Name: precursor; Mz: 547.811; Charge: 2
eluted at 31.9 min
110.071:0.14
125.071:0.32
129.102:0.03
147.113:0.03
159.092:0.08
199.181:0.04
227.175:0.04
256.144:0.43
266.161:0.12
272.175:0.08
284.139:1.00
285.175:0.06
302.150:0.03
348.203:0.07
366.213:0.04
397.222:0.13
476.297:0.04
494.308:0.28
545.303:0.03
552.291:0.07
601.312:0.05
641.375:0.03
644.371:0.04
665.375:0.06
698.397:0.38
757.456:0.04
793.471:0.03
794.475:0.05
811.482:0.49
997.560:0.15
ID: PWIGFPLHK (confidence 99%)
Mods: none | Backbone bonds with an ion: 6 of 8 | Species: Escherichia coli | Peptide ends: one end was not made by the enzyme | Order not shown by the fragments: P6-H8
Assigned peaks:
  147.11 y1
  494.31 y4
  641.38 y5
  698.40 y6
  811.48 y7
  997.56 y8
  284.14 b2
  397.22 b3
  601.31 b5
  129.10 y1-H2O
  266.16 y2-H2O
  476.30 y4-H2O
  256.14 a2
  302.15 internal-GFP
  348.20 internal-PLH
  110.07 imm(H)
  159.09 imm(W)

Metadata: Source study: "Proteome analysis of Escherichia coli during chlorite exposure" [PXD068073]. Sample source (organism): Escherichia coli. Protein digestion was performed with trypsin. Run on Orbitrap Astral.